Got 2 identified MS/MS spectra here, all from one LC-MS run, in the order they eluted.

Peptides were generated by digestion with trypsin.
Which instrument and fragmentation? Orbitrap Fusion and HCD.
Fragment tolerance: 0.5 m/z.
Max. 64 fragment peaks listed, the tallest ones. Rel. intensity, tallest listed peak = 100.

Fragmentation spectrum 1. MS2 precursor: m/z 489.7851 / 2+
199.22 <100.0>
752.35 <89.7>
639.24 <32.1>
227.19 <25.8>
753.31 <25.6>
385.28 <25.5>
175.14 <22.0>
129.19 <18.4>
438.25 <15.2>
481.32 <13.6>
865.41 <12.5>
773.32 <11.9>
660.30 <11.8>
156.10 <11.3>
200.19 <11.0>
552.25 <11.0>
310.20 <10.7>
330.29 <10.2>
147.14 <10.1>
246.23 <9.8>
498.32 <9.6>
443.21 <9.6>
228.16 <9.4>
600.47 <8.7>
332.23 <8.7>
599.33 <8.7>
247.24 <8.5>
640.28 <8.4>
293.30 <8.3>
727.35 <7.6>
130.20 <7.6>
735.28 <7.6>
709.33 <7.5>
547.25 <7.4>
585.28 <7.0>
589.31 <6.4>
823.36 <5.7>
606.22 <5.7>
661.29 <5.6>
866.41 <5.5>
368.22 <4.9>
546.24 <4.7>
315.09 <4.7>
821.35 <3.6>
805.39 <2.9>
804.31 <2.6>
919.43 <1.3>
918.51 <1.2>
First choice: LILSNQYK - 0.99
Calculated monoisotopic mass: 977.5546 Da; Error: +1.1 ppm; Precursor neutral mass: 977.556 Da; Residues the ladder does not order: none
Peak assignments: 147.14 = y1 | 199.22 = a2 | 227.19 = b2 | 310.20 = y2 | 438.25 = y3 | 552.25 = y4 | 639.24 = y5 | 640.28 = y5+i | 735.28 = y6-NH3 | 752.35 = y6 | 753.31 = y6+i | 865.41 = y7 | 866.41 = y7+i

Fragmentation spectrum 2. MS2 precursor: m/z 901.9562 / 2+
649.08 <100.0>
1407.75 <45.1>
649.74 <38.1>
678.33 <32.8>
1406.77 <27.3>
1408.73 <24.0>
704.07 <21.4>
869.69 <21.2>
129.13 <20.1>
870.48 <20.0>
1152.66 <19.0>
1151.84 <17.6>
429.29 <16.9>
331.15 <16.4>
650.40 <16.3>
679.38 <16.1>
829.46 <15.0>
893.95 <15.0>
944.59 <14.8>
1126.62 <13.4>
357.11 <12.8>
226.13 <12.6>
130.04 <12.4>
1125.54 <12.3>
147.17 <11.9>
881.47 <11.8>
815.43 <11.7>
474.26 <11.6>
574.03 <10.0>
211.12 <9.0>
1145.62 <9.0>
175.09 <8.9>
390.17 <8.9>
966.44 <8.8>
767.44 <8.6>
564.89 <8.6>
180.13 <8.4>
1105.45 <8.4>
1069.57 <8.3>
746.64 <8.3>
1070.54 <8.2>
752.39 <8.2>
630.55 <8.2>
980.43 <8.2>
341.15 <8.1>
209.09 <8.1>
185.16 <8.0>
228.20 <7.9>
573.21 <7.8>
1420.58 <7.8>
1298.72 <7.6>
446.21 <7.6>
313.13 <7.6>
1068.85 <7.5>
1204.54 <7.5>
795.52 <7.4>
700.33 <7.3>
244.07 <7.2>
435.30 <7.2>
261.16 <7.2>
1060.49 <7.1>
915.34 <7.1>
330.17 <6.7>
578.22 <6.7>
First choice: RYDQDPANQGIVDALK - 0.90
Calculated monoisotopic mass: 1801.8959 Da; Error: +1.1 ppm; Precursor neutral mass: 1801.898 Da; Residues the ladder does not order: R1-D3, Q4-D5, P6-G10, I11-V12, A14-L15
Peak assignments: 129.13 = a1 or y1-H2O | 147.17 = y1 | 313.13 = y3-H2O | 331.15 = y3 | 429.29 = y4-NH3 | 435.30 = b3 | 446.21 = y4 | 573.21 = b10^2 | 650.40 = a5 | 678.33 = b5 | 679.38 = b5+i | 829.46 = b7-NH3 | 1060.49 = a9 | 1125.54 = y11 | 1145.62 = b10